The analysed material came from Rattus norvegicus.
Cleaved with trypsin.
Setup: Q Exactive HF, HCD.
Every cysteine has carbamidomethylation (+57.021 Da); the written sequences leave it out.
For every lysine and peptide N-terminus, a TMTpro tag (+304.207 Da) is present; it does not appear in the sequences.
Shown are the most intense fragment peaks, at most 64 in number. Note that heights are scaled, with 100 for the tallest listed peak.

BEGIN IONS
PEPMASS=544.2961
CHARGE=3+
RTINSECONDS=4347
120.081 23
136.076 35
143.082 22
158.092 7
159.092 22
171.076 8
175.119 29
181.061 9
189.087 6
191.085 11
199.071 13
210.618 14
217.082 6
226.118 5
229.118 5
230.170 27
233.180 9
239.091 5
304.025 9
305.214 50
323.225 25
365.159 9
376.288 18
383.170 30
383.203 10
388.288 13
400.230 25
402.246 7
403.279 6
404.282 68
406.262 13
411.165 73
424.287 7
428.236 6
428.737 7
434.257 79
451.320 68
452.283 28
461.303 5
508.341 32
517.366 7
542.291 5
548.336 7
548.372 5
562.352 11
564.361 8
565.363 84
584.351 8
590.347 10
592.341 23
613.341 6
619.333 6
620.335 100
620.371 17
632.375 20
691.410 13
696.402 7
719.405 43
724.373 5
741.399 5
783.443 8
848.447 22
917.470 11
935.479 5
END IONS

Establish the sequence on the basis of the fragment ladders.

The precursor appears at m/z 544.2961 with charge 3+; its neutral mass is 1629.866 Da.

The y-ion series, read from the C-terminus, with a start of 19.018 (water plus a proton):
y1 451.320: +432.302 = K(+304.21)
y2 508.341: +57.021 = G
y3 565.363: +57.022 = G
y4 696.402: +131.039 = M
Remaining mass between the last y ion and MH+: 934.47 = an unresolved gap

b series from the N-terminal end, starting value H+ (1.007):
b1 434.257: +433.250 = E with the terminal +304.21
b2 620.335: +186.078 = W
b3 719.405: +99.070 = V
b4 848.447: +129.042 = E
b5 935.479: +87.032 = S

The matched peptide reads EWVESMGGK and has a calculated mass of 1629.868 Da.

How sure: high
What each peak is:
y1+ 451.320
y2+ 508.341
y3+ 565.363
y4+ 696.402
b1+ 434.257
b2+ 620.335
b3+ 719.405
b4+ 848.447
b5+ 935.479
y3-NH3+ 548.336
b5-H2O+ 917.470
a1+ 406.262
a2+ 592.341
a3+ 691.410
ES-CO internal 189.087
ES-H2O internal 199.071
ES internal 217.082
VE internal 229.118
imm W 159.092
cleaved tag 305.214